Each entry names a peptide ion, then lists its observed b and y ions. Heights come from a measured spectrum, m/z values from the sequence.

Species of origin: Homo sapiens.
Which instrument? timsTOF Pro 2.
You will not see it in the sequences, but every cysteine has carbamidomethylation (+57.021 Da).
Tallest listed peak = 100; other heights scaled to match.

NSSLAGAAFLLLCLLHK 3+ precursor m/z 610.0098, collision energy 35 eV
202.08 60 b2
284.17 58 y2
397.26 40 y3
510.34 29 y4
530.26 49 b6
601.29 28 b7
670.37 30 y5
672.33 33 b8
678.40 49 y12++
713.92 66 y13++
770.46 48 y14++
783.45 60 y6
896.54 58 y7
1009.62 100 y8
1156.69 20 y9
1227.73 23 y10
1355.79 66 y12

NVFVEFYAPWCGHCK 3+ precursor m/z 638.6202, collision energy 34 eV
361.19 17 b3
444.20 20 y3
460.26 26 b4
472.70 100 y7++
501.22 6 y4
508.22 35 y8++
589.75 50 y9++
661.25 51 y5
663.28 51 y10++
727.80 22 y11++
736.37 28 b6
777.34 17 y12++
847.33 27 y6
850.87 19 y13++
944.39 95 y7
970.47 12 b8
1015.42 22 y8
1178.49 29 y9
1325.56 6 y10
1454.60 21 y11

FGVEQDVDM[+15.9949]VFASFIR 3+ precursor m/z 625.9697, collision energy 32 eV
370.71 37 y6++
433.21 10 b4
435.27 37 y3
522.30 31 y4
551.27 40 y9++
561.27 4 b5
593.34 72 y5
600.81 36 y10++
676.29 100 b6
740.41 82 y6
775.36 35 b7
839.48 94 y7
890.39 24 b8
1037.42 52 b9
1101.54 49 y9
1136.49 37 b10
1315.64 19 y11

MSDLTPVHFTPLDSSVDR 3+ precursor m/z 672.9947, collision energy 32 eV
334.11 41 b3
389.21 24 y3
548.24 47 b5
563.28 60 y5
678.31 30 y6
735.37 62 y13++
785.90 92 y14++
791.39 39 y7
814.88 58 b15++
842.44 100 y15++
881.42 17 b8
888.44 28 y8
899.95 44 y16++
943.47 51 y17++
989.49 46 y9
1129.53 35 b10
1136.56 23 y10

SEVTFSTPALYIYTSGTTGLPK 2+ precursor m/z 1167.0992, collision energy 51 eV
244.17 76 y2
316.15 76 b3
417.20 38 b4
564.27 76 b5
651.30 100 b6
673.39 45 y7
752.35 85 b7
760.42 56 y8
861.47 82 y9
920.44 63 b9
1024.53 40 y10
1033.52 7 b10
1137.61 21 y11
1196.58 61 b11
1300.68 35 y12
1309.67 37 b12
1413.76 22 y13
1484.80 31 y14
1581.85 56 y15

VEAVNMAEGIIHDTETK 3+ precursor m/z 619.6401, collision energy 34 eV
229.12 70 b2
248.16 50 y2
300.16 62 b3
365.67 34 y6++
399.22 36 b4
422.21 35 y7++
478.25 85 y4
507.27 38 y9++
513.27 21 b5
571.79 61 y10++
593.28 70 y5
607.31 75 y11++
644.31 29 b6
672.83 58 y12++
715.34 18 b7
729.85 40 y13++
730.34 100 y6
779.38 95 y14++
805.38 32 b15++
814.90 79 y15++
843.42 63 y7
844.39 32 b8
879.42 28 y16++
901.41 20 b9
956.50 37 y8
1013.53 50 y9
1127.58 16 b11
1142.57 29 y10
1213.61 33 y11
1344.65 16 y12
1458.69 15 y13

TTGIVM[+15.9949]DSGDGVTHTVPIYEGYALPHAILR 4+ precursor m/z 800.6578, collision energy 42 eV
203.10 3 b2
260.12 7 b3
288.20 2 y2
305.20 2 y5++
353.72 9 y6++
373.21 10 b4
401.29 4 y3
410.26 5 y7++
445.78 5 y8++
472.28 5 b5
472.32 7 y4
527.31 4 y9++
555.82 6 y10++
609.38 14 y5
619.31 2 b6
620.35 2 y11++
694.31 2 b14++
701.88 5 y12++
706.44 100 y6
734.34 3 b7
744.84 3 b15++
758.42 2 y13++
794.37 7 b16++
806.95 23 y14++
819.52 17 y7
821.37 2 b8
842.90 2 b17++
856.48 4 y15++
878.39 1 b9
890.56 22 y8
899.44 6 b18++
907.00 4 y16++
975.53 2 y17++
980.97 3 b19++
993.42 2 b10
1026.06 3 y18++
1045.49 2 b20++
1050.44 1 b11
1053.62 7 y9
1074.00 2 b21++
1075.59 1 y19++
1104.10 1 y20++
1110.64 16 y10
1149.51 1 b12
1155.53 1 b22++
1161.62 1 y21++
1190.13 2 y22++
1191.05 1 b23++
1233.64 1 y23++
1239.68 7 y11
1247.59 1 b24++
1250.56 2 b13
1291.16 3 y24++
1364.65 1 b26++
1364.67 3 y25++
1387.62 1 b14
1402.75 3 y12
1414.21 1 y26++
1456.71 1 b28++
1470.75 1 y27++
1488.66 1 b15
1515.83 1 y13
1549.78 1 y29++
1587.73 2 b16
1612.88 2 y14

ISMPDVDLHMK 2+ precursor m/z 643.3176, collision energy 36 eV
278.15 28 y2
415.21 20 y3
528.30 30 y4
643.31 21 b6
643.32 37 y5
742.39 63 y6
857.42 47 y7
954.47 100 y8
1008.48 22 b9
1085.51 15 y9
1172.54 39 y10

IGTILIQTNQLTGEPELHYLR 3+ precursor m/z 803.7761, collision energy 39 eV
272.16 59 b3
385.24 72 b4
451.27 51 y3
464.26 67 y7++
498.33 72 b5
611.41 43 b6
701.41 49 y5
739.47 55 b7
830.45 41 y6
835.93 19 y14++
899.96 100 y15++
927.50 44 y7
956.50 97 y16++
1013.04 89 y17++
1082.62 47 b10
1113.57 72 y9
1214.62 52 y10
1327.70 48 y11

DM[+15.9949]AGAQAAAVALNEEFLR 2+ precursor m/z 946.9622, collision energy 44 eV
288.20 87 y2
435.27 78 y3
462.17 85 b5
590.22 47 b6
661.26 80 b7
693.36 46 y5
732.30 90 b8
803.34 54 b9
807.40 78 y6
902.40 52 b10
920.48 22 y7
991.52 56 y8
1090.59 100 y9
1161.63 70 y10
1232.66 49 y11

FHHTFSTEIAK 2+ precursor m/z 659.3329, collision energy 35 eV
218.15 100 y2
285.13 88 b2
331.23 78 y3
422.19 64 b3
523.24 40 b4
561.32 60 y5
648.36 44 y6
670.31 35 b5
795.42 8 y7
896.47 57 y8
987.43 39 b8
1033.53 67 y9
1100.52 78 b9

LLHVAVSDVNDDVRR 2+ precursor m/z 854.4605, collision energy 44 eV
364.23 100 b3
430.29 60 y3
534.34 44 b5
545.32 86 y4
633.41 83 b6
720.44 12 b7
835.47 43 b8
873.45 55 y7
988.48 99 y8
1278.63 58 b12
1481.75 11 y13